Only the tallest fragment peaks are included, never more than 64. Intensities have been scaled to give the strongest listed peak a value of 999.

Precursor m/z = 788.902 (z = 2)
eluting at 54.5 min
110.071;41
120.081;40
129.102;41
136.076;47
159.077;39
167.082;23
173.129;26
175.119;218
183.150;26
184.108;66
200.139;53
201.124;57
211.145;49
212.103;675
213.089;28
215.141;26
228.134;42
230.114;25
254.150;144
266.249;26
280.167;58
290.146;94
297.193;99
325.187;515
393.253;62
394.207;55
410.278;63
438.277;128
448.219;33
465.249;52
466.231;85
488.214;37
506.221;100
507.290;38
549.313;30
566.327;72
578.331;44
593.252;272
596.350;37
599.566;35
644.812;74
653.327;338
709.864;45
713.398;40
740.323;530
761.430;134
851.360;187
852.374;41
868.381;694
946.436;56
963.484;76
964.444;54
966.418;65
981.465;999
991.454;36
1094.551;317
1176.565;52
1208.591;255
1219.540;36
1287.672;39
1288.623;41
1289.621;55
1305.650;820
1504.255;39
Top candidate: ASLPNILQFSSEDR (almost certain)
Molecular formula: C68H109N19O24
Calculated monoisotopic mass: 1575.7893 Da
Matched intensity: 83%
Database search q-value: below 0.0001
Protein: RmlD-like substrate binding domain-containing protein (FUG_LOCUS104009, A0A2H3G2X5)
Residues: 234-247
Species: Gibberella zeae
Observed mass: 1575.789 Da
Assigned peaks:
110.071;41 "?"
120.081;40 "F immonium"
129.102;41 "?"
136.076;47 "?"
159.077;39 "b2"
167.082;23 "?"
173.129;26 "internal SL-CO"
175.119;218 "y1"
183.150;26 "internal LP-CO"
184.108;66 "internal PN-CO"
200.139;53 "internal NI-CO"
201.124;57 "internal SL"
211.145;49 "internal LP"
212.103;675 "internal PN"
213.089;28 "?"
215.141;26 "?"
228.134;42 "internal NI"
230.114;25 "?"
254.150;144 "b3-H2O"
266.249;26 "?"
280.167;58 "?"
290.146;94 "y2"
297.193;99 "?"
325.187;515 "internal LPN"
393.253;62 "?"
394.207;55 "?"
410.278;63 "?"
438.277;128 "?"
448.219;33 "?"
465.249;52 "b5-H2O"
466.231;85 "b5-NH3"
488.214;37 "y4-H2O"
506.221;100 "y4"
507.290;38 "?"
549.313;30 "?"
566.327;72 "internal PNILQ"
578.331;44 "b6-H2O"
593.252;272 "y5"
596.350;37 "?"
599.566;35 "?"
644.812;74 "y11-NH3^2"
653.327;338 "y11^2"
709.864;45 "y12^2"
713.398;40 "internal PNILQF"
740.323;530 "y6"
761.430;134 "?"
851.360;187 "y7-NH3"
852.374;41 "?"
868.381;694 "y7"
946.436;56 "?"
963.484;76 "?"
964.444;54 "y8-NH3"
966.418;65 "?"
981.465;999 "y8"
991.454;36 "?"
1094.551;317 "y9"
1176.565;52 "?"
1208.591;255 "y10"
1219.540;36 "?"
1287.672;39 "b12"
1288.623;41 "y11-NH3"
1289.621;55 "y11-NH3 13C"
1305.650;820 "y11"
1504.255;39 "?"

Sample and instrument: The sample was taken from Fusarium graminearum. The study characterises heat shock-induced stress granule-like structures in the wheat pathogen Fusarium graminearum, using purification followed by RNA-seq and proteomics. Proteins in the stress granule-enriched fraction were compared with whole-cell lysate under heat shock to find putative stress granule components, such as the mRNA export factor FgYra1. Experimental condition: extract: stress granule-enriched fraction. Enzyme used for proteolysis: trypsin. What were the spectra measured on? Q Exactive.